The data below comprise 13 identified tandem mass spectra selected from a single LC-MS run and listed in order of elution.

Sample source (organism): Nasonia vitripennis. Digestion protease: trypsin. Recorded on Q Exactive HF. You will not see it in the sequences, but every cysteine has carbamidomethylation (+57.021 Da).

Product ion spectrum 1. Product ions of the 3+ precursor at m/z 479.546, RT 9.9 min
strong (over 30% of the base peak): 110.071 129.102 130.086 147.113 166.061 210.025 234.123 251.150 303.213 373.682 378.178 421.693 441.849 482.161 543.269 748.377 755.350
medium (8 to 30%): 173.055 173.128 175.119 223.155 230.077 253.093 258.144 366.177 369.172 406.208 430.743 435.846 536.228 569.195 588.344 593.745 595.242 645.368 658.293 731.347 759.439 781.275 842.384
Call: IHDGGDSPDHMQK (prob. 99%)
Fragment ions:
110.071 imm H
129.102 y1-H2O
130.086 y1-NH3
147.113 y1
173.055 int DG
223.155 a2
230.077 int DGG
251.150 b2
253.093 int HD
258.144 y2-NH3
366.177 b3
369.172 y6-H2O^2+
378.178 y6^2+
406.208 y3
421.693 y7^2+
441.849 y12^3+
536.228 y10^2+
543.269 y4
593.745 y11^2+
595.242 b6
658.293 y5
755.350 y6
842.384 y7

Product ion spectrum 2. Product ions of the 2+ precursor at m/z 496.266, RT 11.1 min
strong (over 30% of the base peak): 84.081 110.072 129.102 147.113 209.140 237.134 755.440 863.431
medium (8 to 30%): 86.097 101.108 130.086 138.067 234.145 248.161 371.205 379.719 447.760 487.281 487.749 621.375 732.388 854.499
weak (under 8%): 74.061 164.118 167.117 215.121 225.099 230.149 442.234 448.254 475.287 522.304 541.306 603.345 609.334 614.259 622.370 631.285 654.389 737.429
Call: KMEQNLTK (prob. 99%)
Fragment ions:
74.061 imm T
84.081 imm K-NH3
86.097 imm L/I
101.108 a1
129.102 y1-H2O
130.086 y1-NH3
147.113 y1
230.149 y2-H2O
248.161 y2
475.287 y4
487.749 precursor-NH3^2+
603.345 y5
614.259 b5-NH3
631.285 b5
732.388 y6
863.431 y7
Apparently also in the isolation window: HVTLVAHSK [z=2] - y2 234.145, b2 237.134, y3 371.205, y5 541.306, b6 621.375, y6 654.389, y7 755.440

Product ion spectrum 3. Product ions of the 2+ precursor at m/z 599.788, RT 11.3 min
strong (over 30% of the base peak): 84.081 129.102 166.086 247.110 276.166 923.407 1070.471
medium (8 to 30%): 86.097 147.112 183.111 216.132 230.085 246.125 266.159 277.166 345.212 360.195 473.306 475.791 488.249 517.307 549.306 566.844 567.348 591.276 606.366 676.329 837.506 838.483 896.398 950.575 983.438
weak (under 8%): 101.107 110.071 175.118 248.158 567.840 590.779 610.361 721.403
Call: KSSGYSTPDTR (prob. 99%)
Fragment ions:
84.081 imm K-NH3
101.107 a1
175.118 y1
216.132 b2
276.166 y2
360.195 b4
488.249 y4
590.779 precursor-H2O^2+
591.276 precursor-NH3^2+
676.329 y6
896.398 y8
923.407 b9
983.438 y9
1070.471 y10
Apparently also in the isolation window: VM[Oxidation]IVQHKPTK [z=2] - y1 147.112, b2 247.110, y2 248.158, y3 345.212, y4 473.306, y5 610.361, y8 950.575

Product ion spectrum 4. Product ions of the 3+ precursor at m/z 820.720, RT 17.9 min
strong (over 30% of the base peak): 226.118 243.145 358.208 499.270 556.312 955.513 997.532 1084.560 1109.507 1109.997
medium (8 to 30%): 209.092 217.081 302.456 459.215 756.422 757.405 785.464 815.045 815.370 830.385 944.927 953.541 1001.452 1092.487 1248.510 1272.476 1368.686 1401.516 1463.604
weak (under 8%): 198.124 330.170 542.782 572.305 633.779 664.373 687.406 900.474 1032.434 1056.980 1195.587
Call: NKSELEESDTDQSPDTKPTPNK (prob. 99%)
Fragment ions:
217.081 int SE
226.118 b2-NH3
243.145 b2
358.208 y3
459.215 b4
499.270 y9^2+
542.782 y10^2+
556.312 y5
572.305 b5
785.464 y7
815.045 precursor-NH3^3+
830.385 b7
900.474 y8
944.927 y17^2+
997.532 y9
1001.452 b18^2+
1032.434 b9
1056.980 y19-H2O^2+
1084.560 y10
1109.507 y20^2+
1195.587 y11-NH3
1248.510 b11
1463.604 b13

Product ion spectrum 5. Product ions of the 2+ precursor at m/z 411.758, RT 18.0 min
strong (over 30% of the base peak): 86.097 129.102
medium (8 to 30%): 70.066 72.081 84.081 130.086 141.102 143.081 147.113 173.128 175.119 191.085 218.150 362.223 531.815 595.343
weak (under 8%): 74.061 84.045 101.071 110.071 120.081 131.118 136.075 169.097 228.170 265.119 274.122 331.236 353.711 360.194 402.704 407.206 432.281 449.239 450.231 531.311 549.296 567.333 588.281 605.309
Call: VKYTLAK (prob. 99%)
Fragment ions:
72.081 imm V
74.061 imm T
84.081 imm K-NH3
86.097 imm L/I
129.102 y1-H2O
130.086 y1-NH3
136.075 imm Y
147.113 y1
218.150 y2
228.170 b2
331.236 y3
353.711 y6-NH3^2+
362.223 y6^2+
432.281 y4
449.239 int YTLA
595.343 y5

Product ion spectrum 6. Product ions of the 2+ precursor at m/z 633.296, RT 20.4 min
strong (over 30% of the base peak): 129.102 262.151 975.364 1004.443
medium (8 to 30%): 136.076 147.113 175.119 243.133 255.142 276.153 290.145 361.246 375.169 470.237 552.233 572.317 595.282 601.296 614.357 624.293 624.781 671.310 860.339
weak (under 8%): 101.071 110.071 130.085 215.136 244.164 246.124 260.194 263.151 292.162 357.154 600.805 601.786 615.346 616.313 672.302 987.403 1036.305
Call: RAEGAADFADSR (prob. 90%)
Fragment ions:
175.119 y1
262.151 y2
595.282 y5
624.293 precursor-H2O^2+
624.781 precursor-NH3^2+
671.310 b7
1004.443 b10

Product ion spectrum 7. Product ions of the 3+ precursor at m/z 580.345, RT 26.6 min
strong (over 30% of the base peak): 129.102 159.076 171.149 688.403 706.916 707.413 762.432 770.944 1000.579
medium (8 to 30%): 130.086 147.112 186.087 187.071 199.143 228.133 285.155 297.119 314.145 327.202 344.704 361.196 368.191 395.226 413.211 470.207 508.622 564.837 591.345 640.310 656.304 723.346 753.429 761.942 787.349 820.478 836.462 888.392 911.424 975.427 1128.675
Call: VVQGQVKPSKPPVFTK (prob. 99%)
Fragment ions:
129.102 y1-H2O
130.086 y1-NH3
147.112 y1
171.149 a2
186.087 int QG
199.143 b2
228.133 int VQ
285.155 int VQG
314.145 int QGQ
327.202 b3
344.704 y6^2+
395.226 y3
413.211 int VQGQ
564.837 y10^2+
591.345 y5
688.403 y6
706.916 y13^2+
707.413 y13^2+ iso1
761.942 y14-H2O^2+
762.432 y14-NH3^2+
770.944 y14^2+
820.478 y15^2+
1000.579 y9
1128.675 y10

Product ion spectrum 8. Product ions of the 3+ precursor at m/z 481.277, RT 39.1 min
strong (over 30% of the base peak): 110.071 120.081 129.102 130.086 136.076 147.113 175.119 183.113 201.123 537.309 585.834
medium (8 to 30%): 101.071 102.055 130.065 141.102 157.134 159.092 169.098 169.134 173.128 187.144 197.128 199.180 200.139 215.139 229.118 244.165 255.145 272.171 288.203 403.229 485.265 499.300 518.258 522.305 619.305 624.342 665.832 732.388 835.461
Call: LSAPPPSHLANIPK (prob. 90%)
Fragment ions:
110.071 imm H
129.102 y1-H2O
130.086 y1-NH3
147.113 y1
173.128 a2
183.113 b2-H2O
201.123 b2
244.165 y2
537.309 y10^2+
585.834 y11^2+

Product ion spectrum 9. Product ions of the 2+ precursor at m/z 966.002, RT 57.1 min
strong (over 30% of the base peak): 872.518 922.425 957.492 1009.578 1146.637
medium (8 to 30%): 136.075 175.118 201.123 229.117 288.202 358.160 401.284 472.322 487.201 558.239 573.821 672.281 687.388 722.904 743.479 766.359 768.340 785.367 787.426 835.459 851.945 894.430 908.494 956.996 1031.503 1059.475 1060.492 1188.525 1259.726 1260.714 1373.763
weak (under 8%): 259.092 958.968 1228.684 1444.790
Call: DLEEANIHHESALAILR (prob. 99%)
Fragment ions:
175.118 y1
201.123 a2
229.117 b2
259.092 int EE
288.202 y2
358.160 b3
401.284 y3
472.322 y4
487.201 b4
558.239 b5
573.821 y10^2+
672.281 b6
687.388 y12^2+
722.904 y13^2+
743.479 y7
768.340 b7-NH3
785.367 b7
787.426 y14^2+
851.945 y15^2+
872.518 y8
894.430 a8
908.494 y16^2+
922.425 b8
956.996 precursor-H2O^2+
957.492 precursor-NH3^2+
1009.578 y9
1059.475 b9
1146.637 y10
1188.525 b10
1259.726 y11
1373.763 y12
1444.790 y13

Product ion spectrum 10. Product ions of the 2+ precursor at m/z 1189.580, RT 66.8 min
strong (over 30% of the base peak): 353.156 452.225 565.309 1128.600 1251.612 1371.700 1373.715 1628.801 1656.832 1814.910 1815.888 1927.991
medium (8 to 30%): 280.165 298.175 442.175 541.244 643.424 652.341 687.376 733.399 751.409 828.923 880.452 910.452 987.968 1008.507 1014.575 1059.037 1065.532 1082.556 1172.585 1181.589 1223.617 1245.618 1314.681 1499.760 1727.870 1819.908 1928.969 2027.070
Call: CTPTVYPADPFDANADAGVLRK (prob. 90%)
Fragment ions:
280.165 int PTV-H2O
298.175 int PTV
442.175 b4-H2O
541.244 b5-H2O
565.309 y11^2+
643.424 y6
828.923 y16^2+
910.452 y17^2+
1014.575 y10
1059.037 y20^2+
1373.715 y13
1656.832 y16
1819.908 y17

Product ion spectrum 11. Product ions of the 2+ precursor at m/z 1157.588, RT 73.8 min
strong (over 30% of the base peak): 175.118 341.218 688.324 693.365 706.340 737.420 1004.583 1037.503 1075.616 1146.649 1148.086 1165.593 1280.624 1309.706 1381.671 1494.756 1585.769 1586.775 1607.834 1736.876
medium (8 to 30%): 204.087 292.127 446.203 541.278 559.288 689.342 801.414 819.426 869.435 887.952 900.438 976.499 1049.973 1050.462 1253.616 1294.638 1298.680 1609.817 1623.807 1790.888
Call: ELEAFTGEQYAAPVAPVAEPPK (prob. 90%)
Fragment ions:
341.218 y3
737.420 y7
1004.583 y10
1075.616 y11
1146.649 y12
1309.706 y13
Apparently also in the isolation window: SFGATLEIITDKSQEGSQFVR [z=2] - y1 175.118, b3 292.127, y6 693.365, b7 706.340, b8 819.426, y9 1037.503, y10 1165.593, y11 1280.624, y12 1381.671, y13 1494.756, y14 1607.834, y15 1736.876

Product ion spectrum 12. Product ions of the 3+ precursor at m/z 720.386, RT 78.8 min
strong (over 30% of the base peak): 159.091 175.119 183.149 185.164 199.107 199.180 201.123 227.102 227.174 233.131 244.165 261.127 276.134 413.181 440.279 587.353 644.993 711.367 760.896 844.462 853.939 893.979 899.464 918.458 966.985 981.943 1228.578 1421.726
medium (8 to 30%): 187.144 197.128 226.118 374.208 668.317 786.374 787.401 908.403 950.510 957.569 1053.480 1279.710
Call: ILPEWVGYDEEIKALQQK (prob. 90%)
Fragment ions:
159.091 imm W
199.180 a2
227.174 b2
413.181 int PEW
587.353 y5
644.993 y16^3+
711.367 y12^2+
760.896 y13^2+
853.939 y14^2+
918.458 y15^2+
957.569 y8
966.985 y16^2+
1421.726 y12

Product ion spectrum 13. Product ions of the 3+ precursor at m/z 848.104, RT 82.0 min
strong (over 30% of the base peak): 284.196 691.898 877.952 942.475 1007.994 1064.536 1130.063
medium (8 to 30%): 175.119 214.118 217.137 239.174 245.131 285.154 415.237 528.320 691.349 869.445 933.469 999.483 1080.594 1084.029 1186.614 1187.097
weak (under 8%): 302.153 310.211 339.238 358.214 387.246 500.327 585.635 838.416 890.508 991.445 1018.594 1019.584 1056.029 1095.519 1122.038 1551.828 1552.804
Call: GILMLMEPCDHILETTFPLRR (prob. 90%)
Fragment ions:
175.119 y1
217.137 int LM-CO
245.131 int LM
284.196 b3
358.214 int ILM
415.237 b4
500.327 a5
528.320 b5
691.898 y11^2+
869.445 y14-NH3^2+
877.952 y14^2+
933.469 y15-H2O^2+
942.475 y15^2+
999.483 y16-NH3^2+
1007.994 y16^2+
1056.029 y17-NH3^2+
1064.536 y17^2+
1130.063 y18^2+